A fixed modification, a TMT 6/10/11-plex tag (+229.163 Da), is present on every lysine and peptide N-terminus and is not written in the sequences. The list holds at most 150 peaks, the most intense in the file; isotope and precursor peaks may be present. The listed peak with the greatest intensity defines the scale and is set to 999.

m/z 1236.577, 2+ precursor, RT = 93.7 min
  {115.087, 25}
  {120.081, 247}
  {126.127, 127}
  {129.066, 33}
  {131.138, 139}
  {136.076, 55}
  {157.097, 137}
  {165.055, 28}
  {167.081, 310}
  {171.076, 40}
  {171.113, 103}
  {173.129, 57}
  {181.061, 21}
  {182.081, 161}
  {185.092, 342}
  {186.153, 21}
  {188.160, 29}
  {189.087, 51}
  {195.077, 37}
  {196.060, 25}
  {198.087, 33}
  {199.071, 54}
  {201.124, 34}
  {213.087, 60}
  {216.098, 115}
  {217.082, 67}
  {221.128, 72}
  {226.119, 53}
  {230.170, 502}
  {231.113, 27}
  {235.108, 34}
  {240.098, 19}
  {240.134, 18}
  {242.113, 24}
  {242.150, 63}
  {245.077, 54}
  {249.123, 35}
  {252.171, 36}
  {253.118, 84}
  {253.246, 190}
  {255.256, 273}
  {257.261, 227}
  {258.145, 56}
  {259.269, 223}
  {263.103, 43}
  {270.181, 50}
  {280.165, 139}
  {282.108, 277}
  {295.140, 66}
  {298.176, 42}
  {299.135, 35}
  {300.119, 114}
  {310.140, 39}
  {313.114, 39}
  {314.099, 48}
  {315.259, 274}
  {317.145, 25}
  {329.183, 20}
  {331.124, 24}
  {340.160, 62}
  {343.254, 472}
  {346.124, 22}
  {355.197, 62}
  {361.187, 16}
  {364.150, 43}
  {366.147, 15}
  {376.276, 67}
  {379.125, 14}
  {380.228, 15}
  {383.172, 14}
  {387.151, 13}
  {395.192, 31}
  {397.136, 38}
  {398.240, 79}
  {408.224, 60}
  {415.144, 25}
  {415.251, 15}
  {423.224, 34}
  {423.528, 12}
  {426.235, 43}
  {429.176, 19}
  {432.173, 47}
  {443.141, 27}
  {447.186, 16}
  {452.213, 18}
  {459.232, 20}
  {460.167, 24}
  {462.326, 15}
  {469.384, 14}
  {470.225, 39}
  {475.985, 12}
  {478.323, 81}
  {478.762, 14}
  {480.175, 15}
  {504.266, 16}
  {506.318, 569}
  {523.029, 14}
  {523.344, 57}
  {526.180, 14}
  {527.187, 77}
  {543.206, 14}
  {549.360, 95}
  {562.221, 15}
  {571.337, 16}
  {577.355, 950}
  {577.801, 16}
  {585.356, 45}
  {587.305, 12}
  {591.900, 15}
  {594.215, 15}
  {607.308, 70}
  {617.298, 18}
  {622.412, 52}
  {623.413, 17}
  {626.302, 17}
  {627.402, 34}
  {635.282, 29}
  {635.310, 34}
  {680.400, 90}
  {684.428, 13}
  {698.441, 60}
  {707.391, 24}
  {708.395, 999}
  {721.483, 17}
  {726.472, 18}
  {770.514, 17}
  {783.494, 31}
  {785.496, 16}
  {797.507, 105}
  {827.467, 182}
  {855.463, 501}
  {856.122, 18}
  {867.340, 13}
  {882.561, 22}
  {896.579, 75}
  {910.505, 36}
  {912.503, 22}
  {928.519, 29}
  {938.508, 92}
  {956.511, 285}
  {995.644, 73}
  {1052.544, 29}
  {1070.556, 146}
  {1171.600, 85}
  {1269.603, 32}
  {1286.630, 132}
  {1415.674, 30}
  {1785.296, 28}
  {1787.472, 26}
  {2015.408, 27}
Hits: {"IYAMFTNTDESTFDPSIGAY": "99%"}
Elemental formula: C109[13C]4H163N22[15N]O37S; Explained intensity: 74%; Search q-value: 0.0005; Protein match: Cupin type-1 domain-containing protein (KIW84_024656, A0A9D5BCZ9); Taxon: Pisum sativum; Precursor neutral mass: 2471.139 Da; Cleavage: one end was not made by the enzyme; Order not shown by the fragments: S11-D14, P15-S16
Peak assignments:
ion	m/z
F immonium	120.08
reporter ion	126.13
internal GA	129.07
reporter ion	131.14
Y immonium	136.08
internal PS-CO	157.10
internal PS-H2O	167.08
internal ST-H2O	171.08
internal IG	171.11
internal SI-CO	173.13
y1	182.08
internal PS	185.09
internal ST	189.09
internal TN-H2O	198.09
internal TD-H2O	199.07
internal SI	201.12
internal DP	213.09
internal TN	216.10
internal TD	217.08
internal FT-CO	221.13
whole tag	230.17
internal FT-H2O	231.11
y2-H2O	235.11
internal SIG-H2O	240.13
internal IGA	242.15
internal DE	245.08
internal FT	249.12
y2	253.12
internal SIG	258.15
internal FD	263.10
internal PSI-H2O	280.17
internal DPS-H2O	282.11
internal PSI	298.18
internal TNT-H2O	299.14
internal DPS	300.12
y3	310.14
internal NTD-H2O	313.11
a1	315.26
internal TNT	317.15
internal SIGA	329.18
internal NTD	331.12
b1	343.25
internal TDE	346.12
internal PSIG	355.20
internal TFD	364.15
internal YAM	366.15
y4	423.22
internal PSIGA	426.24
internal TNTD	432.17
internal FDPS	447.19
internal NTDE	460.17
a2	478.32
b2	506.32
a3	549.36
b3	577.36
y6	607.31
a4	680.40
b4	708.40
a5	827.47
b5	855.46
a6	928.52
b6-H2O	938.51
b6	956.51
b7-H2O	1052.54
b7	1070.56
b8	1171.60
b9-NH3	1269.60
b9	1286.63
b10	1415.67

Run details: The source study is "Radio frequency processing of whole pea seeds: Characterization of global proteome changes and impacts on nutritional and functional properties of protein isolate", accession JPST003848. Origin (species): Lathyrus oleraceus subsp. oleraceus. Experimental condition: material: seed protein isolate. Digested with trypsin. Instrument: Q Exactive.